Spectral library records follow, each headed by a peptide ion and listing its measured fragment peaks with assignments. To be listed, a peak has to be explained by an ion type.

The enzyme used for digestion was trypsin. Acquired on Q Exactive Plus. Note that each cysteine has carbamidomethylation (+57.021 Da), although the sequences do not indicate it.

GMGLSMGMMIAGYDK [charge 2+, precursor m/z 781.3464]
m/z=129.102; i=19; ion=y1-H2O
m/z=136.076; i=56; ion=immonium Y
m/z=143.117; i=21; ion=int GL-CO
m/z=147.112; i=20; ion=y1
m/z=161.074; i=10; ion=a2
m/z=171.112; i=7; ion=int GL
m/z=189.069; i=20; ion=b2
m/z=201.123; i=7; ion=int LS
m/z=246.090; i=61; ion=b3
m/z=262.139; i=9; ion=y2
m/z=425.202; i=6; ion=y3
m/z=482.225; i=33; ion=y4
m/z=553.264; i=47; ion=y5
m/z=666.338; i=26; ion=y6
m/z=797.385; i=11; ion=y7
m/z=928.422; i=9; ion=y8
m/z=985.440; i=63; ion=y9
m/z=1116.489; i=32; ion=y10
m/z=1203.521; i=100; ion=y11
m/z=1373.631; i=11; ion=y13
How sure: 99%

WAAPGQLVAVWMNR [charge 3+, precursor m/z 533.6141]
m/z=159.091; i=26; ion=immonium W
m/z=175.118; i=6; ion=y1
m/z=283.139; i=13; ion=int PGQ
m/z=289.162; i=6; ion=y2
m/z=295.131; i=8; ion=y4-NH3^2
m/z=303.645; i=7; ion=y4^2
m/z=396.226; i=12; ion=int PGQL
m/z=420.201; i=30; ion=y3
m/z=483.232; i=6; ion=b5
m/z=594.274; i=8; ion=b6-NH3
m/z=606.278; i=60; ion=y4
m/z=611.294; i=37; ion=b6
m/z=705.346; i=33; ion=y5
m/z=724.380; i=47; ion=b7
m/z=776.387; i=100; ion=y6
m/z=806.410; i=8; ion=b8-NH3
m/z=875.459; i=22; ion=y7
How sure: 99%

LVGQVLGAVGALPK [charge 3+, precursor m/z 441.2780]
m/z=101.071; i=7; ion=immonium Q
m/z=129.102; i=17; ion=y1-H2O
m/z=147.113; i=19; ion=y1
m/z=185.165; i=44; ion=a2
m/z=213.159; i=33; ion=b2
m/z=226.154; i=19; ion=y2-H2O
m/z=228.133; i=14; ion=int GAV
m/z=244.165; i=100; ion=y2
m/z=285.155; i=36; ion=int VGQ
m/z=341.217; i=5; ion=int QVL
m/z=357.249; i=13; ion=y3
m/z=398.244; i=46; ion=b4
m/z=485.308; i=83; ion=y5
m/z=497.308; i=37; ion=b5
m/z=584.377; i=36; ion=y6
m/z=655.414; i=8; ion=y7
m/z=712.434; i=72; ion=y8
m/z=738.447; i=7; ion=b8
m/z=825.508; i=6; ion=y9
How sure: 99%

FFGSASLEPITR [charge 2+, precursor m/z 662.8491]
m/z=120.081; i=100; ion=immonium F
m/z=145.061; i=1; ion=int GS
m/z=159.076; i=1; ion=int SA
m/z=173.128; i=5; ion=int SL-CO
m/z=175.118; i=8; ion=y1
m/z=201.123; i=6; ion=int SL
m/z=205.097; i=3; ion=int FG
m/z=267.148; i=67; ion=a2
m/z=274.117; i=6; ion=int FGS-H2O
m/z=276.165; i=3; ion=y2
m/z=292.128; i=2; ion=int FGS
m/z=295.143; i=20; ion=b2
m/z=352.165; i=9; ion=b3
m/z=363.166; i=3; ion=int FGSA
m/z=421.185; i=3; ion=b4-H2O
m/z=439.196; i=1; ion=b4
m/z=469.276; i=4; ion=y4-NH3
m/z=486.302; i=35; ion=y4
m/z=615.345; i=17; ion=y5
m/z=728.427; i=15; ion=y6
m/z=797.449; i=1; ion=y7-H2O
m/z=815.460; i=39; ion=y7
m/z=886.496; i=19; ion=y8
m/z=973.531; i=13; ion=y9
m/z=1030.551; i=63; ion=y10
m/z=1177.608; i=4; ion=y11
How sure: 99%

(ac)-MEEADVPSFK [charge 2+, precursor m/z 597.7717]
m/z=84.045; i=16; ion=immonium E-H2O
m/z=84.081; i=9; ion=immonium K-NH3
m/z=102.055; i=33; ion=immonium E
m/z=104.053; i=15; ion=immonium M
m/z=120.081; i=25; ion=immonium F
m/z=129.102; i=12; ion=y1-H2O
m/z=130.085; i=8; ion=y1-NH3
m/z=146.063; i=27; ion=a1
m/z=147.112; i=15; ion=y1
m/z=174.058; i=37; ion=b1
m/z=187.071; i=4; ion=int AD
m/z=231.097; i=8; ion=int EE-CO
m/z=241.081; i=19; ion=int EE-H2O
m/z=259.092; i=26; ion=int EE
m/z=294.181; i=9; ion=y2
m/z=298.104; i=2; ion=int EAD-H2O
m/z=303.099; i=25; ion=b2
m/z=314.148; i=4; ion=int PSF-H2O
m/z=316.113; i=2; ion=int EAD
m/z=332.159; i=4; ion=int PSF
m/z=381.212; i=6; ion=y3
m/z=432.142; i=14; ion=b3
m/z=445.155; i=6; ion=int EEAD
m/z=460.255; i=6; ion=y4-H2O
m/z=478.264; i=100; ion=y4
m/z=503.179; i=2; ion=b4
m/z=577.332; i=26; ion=y5
m/z=692.360; i=23; ion=y6
m/z=763.395; i=30; ion=y7
m/z=892.438; i=18; ion=y8
m/z=1003.468; i=2; ion=y9-H2O
m/z=1021.472; i=8; ion=y9
How sure: 99%